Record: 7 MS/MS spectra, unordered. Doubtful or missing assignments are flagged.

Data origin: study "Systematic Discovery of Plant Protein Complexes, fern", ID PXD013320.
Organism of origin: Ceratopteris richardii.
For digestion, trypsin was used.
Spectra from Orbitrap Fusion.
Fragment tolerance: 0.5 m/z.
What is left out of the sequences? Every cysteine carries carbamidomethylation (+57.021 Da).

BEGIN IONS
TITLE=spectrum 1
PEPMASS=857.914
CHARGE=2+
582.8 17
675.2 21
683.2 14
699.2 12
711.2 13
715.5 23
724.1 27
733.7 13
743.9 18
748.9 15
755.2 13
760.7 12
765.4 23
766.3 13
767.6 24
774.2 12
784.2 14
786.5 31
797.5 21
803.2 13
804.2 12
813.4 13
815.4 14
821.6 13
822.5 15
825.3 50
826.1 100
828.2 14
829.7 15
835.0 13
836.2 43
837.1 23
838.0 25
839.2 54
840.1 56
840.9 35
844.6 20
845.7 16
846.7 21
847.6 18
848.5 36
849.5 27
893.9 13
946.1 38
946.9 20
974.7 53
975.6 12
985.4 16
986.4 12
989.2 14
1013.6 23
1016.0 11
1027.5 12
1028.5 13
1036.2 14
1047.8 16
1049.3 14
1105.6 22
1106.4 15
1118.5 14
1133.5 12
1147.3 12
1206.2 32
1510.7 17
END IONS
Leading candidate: ALTSIDKFEM[Oxidation]WGDGK via the M+1 peak
Confidence: 45%
Assigned peaks: 765.4 -> y13++; 848.5 -> precursor-H2O++; 985.4 -> y8+; 986.4 -> y8+ iso1; 1510.7 -> b13+

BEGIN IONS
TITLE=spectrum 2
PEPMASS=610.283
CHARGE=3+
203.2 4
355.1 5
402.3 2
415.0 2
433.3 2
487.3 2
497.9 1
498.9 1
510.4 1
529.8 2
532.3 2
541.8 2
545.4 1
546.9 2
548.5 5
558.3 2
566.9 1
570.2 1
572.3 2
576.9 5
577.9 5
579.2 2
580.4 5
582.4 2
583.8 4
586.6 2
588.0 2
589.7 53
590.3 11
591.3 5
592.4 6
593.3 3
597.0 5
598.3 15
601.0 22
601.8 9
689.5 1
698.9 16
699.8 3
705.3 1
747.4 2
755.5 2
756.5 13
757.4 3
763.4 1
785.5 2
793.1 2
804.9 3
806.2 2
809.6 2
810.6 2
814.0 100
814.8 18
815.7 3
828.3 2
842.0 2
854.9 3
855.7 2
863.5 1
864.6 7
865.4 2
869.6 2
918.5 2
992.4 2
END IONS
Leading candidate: TTDDWN[Deamidated]TAAEALHSPAK
Confidence: 95%
Modifications: deamidation on N6; Elemental formula: C78H117N21O30; Explained intensity: 51%; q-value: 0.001; Source protein: SMP-30/Gluconolactonase/LRE-like region domain-containing protein (KP509_08G052000, A0A8T2UAG0); Residues whose order the peaks leave open: W5-N6, T7-A11, L12-K17
Assigned peaks: 203.2 -> b2+; 548.5 -> y11++; 580.4 -> b11-H2O++; 589.7 -> b11++; 698.9 -> y13++; 756.5 -> y14++; 814.0 -> y15++; 864.6 -> y16++

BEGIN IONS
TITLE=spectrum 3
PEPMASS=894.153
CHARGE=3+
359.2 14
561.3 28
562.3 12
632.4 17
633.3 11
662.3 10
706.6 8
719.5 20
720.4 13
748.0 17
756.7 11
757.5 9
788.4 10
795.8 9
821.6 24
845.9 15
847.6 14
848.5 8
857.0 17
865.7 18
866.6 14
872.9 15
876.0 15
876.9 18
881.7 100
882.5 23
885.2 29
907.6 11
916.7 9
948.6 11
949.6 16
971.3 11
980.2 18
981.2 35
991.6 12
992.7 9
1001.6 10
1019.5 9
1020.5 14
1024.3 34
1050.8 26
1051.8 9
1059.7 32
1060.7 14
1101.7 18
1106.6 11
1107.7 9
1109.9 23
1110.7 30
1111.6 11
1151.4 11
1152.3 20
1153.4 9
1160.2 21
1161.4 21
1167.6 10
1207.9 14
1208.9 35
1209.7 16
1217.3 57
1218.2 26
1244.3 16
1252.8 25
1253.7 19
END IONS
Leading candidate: NANLKPVIYSPAAATFATQSATTIAR via the M+3 peak
Confidence: 45%
Alternative assignments: N[Deamidated]ANLKPVIYSPAAATFATQSATTIAR via the M+2 peak 35%; NAN[Deamidated]LKPVIYSPAAATFATQSATTIAR via the M+2 peak 10%
Source protein: Galactose oxidase (KP509_29G012300, A0A8T2R4N8)
Assigned peaks (first sequence): 359.2 -> y3+; 561.3 -> y5+; 562.3 -> y5+ iso1; 632.4 -> y6+; 719.5 -> y7+; 756.7 -> b15++; 847.6 -> y8+; 848.5 -> y8+ iso1; 865.7 -> b17++; 948.6 -> y9+; 971.3 -> y19++ or b19-H2O++; 980.2 -> b19++; 1001.6 -> y10-H2O+; 1019.5 -> y10+; 1020.5 -> y20++; 1109.9 -> b22++; 1160.2 -> b23++

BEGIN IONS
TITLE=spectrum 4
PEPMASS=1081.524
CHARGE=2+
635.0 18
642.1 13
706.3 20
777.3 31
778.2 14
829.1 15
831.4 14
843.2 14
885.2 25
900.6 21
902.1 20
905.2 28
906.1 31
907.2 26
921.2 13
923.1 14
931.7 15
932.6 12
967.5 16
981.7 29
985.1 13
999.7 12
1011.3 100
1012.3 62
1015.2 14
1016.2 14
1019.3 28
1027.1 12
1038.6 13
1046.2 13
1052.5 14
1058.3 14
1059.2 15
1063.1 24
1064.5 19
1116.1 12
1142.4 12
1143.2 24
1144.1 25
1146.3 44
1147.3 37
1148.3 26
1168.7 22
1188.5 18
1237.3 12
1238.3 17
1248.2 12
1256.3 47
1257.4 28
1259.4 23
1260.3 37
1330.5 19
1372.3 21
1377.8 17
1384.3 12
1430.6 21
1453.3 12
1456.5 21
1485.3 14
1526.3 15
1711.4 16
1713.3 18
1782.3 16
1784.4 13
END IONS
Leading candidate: ECVVVEDALAGLQAANAAGM[Oxidation]R via the M+1 peak
Confidence: 99%
Modifications: oxidation on M20; Elemental formula: C88H149N27O32S2; Explained intensity: 28%; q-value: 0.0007; Source protein: Uncharacterized protein (KP509_06G023000, A0A8T2UM29); Residues whose order the peaks leave open: E1-D7, A10-G11, N16-R21
Assigned peaks: 635.0 -> y6+; 777.3 -> y8+; 778.2 -> y8+ iso1; 902.1 -> b8+; 905.2 -> y9+; 1015.2 -> b9+; 1058.3 -> y11-NH3+ or a10+; 1143.2 -> b11+; 1146.3 -> y12+; 1147.3 -> y12+ iso1; 1238.3 -> b12-H2O+; 1256.3 -> b12+; 1257.4 -> b12+ iso1; 1259.4 -> y13+; 1330.5 -> y14+

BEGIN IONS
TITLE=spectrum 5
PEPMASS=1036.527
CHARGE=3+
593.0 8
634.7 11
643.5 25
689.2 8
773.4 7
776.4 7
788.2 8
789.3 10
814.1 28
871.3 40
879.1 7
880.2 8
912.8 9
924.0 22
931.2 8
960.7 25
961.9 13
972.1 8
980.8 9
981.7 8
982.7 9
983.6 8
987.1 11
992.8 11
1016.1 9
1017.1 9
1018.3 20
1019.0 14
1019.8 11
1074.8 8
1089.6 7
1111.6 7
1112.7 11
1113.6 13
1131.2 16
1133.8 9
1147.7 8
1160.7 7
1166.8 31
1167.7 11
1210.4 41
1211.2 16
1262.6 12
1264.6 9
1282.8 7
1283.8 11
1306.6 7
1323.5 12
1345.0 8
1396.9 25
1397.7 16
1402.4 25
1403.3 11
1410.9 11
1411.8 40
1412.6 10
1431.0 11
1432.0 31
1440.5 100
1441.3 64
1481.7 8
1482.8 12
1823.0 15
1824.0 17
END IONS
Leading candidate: HGKPYVGFANLTPEDPPVDLIASPEFSPL
Confidence: 90%
Modifications: none; Elemental formula: C145H215N33O43; Explained intensity: 39%; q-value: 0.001; Source protein: SMP-30/Gluconolactonase/LRE-like region domain-containing protein (KP509_08G052000, A0A8T2UAG0); Residues whose order the peaks leave open: H1-L11, P13-D15, P16-D19, P24-E25, P28-L29
Assigned peaks: 593.0 -> b11++; 643.5 -> b12++; 689.2 -> y6+; 776.4 -> y7+; 814.1 -> b15++; 960.7 -> y9+ or b18++; 1018.3 -> b19++; 1074.8 -> b20++; 1131.2 -> b21++; 1166.8 -> b22++; 1210.4 -> b23++; 1323.5 -> b25++; 1396.9 -> b26++; 1440.5 -> b27++; 1481.7 -> y14+; 1823.0 -> y17+; 1824.0 -> y17+ iso1

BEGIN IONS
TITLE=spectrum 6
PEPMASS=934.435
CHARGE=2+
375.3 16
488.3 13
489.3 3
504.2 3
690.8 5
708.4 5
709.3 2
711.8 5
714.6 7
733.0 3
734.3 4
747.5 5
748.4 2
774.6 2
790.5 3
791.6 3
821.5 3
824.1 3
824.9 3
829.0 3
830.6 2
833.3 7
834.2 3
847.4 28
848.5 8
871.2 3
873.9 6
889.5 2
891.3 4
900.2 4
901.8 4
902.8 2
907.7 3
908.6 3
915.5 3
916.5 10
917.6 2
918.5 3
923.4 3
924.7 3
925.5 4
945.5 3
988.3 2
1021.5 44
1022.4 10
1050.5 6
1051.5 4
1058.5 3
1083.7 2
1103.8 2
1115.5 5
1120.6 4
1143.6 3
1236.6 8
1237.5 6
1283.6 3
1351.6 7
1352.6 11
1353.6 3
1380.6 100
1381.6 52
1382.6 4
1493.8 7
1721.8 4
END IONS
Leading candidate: SSLDIDWDNLGFGYHK via the M+1 peak
Confidence: 70%
Alternative assignments: SSLDIDWDN[Deamidated]LGFGYHK 20%
Source protein: Branched-chain-amino-acid aminotransferase (KP509_24G004000, A0A8T2RS54)
Assigned peaks (first sequence): 375.3 -> a4+; 488.3 -> a5+; 504.2 -> y4+; 708.4 -> y6+; 709.3 -> y6+ iso1; 733.0 -> y12++; 790.5 -> y13++; 821.5 -> y7+; 847.4 -> y14++; 918.5 -> y8-NH3+; 1050.5 -> y9+; 1051.5 -> y9+ iso1; 1236.6 -> y10+; 1237.5 -> y10+ iso1; 1351.6 -> y11+

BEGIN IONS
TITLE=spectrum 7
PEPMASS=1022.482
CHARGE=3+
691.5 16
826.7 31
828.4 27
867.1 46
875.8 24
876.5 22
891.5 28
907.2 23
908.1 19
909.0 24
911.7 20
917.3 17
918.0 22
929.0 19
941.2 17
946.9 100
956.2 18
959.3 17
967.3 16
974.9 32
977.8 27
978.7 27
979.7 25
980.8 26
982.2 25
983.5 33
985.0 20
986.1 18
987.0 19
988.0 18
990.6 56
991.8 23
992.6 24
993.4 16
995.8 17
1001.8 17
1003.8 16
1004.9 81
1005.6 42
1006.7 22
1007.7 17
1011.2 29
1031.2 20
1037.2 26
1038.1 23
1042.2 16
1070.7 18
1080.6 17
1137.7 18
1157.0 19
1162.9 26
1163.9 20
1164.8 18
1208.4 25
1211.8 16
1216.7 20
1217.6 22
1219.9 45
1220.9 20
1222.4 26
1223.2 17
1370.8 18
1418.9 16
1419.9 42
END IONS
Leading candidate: LNPDWIEDQSSEKENAAFVQAMEVTGR via the M+1 peak
Confidence: 70%
Assigned peaks: 891.5 -> y8+; 929.0 -> b16++; 977.8 -> y18++; 983.5 -> b8+; 990.6 -> y9+; 991.8 -> y9+ iso1; 1137.7 -> y10+; 1219.9 -> y22++; 1370.8 -> y24++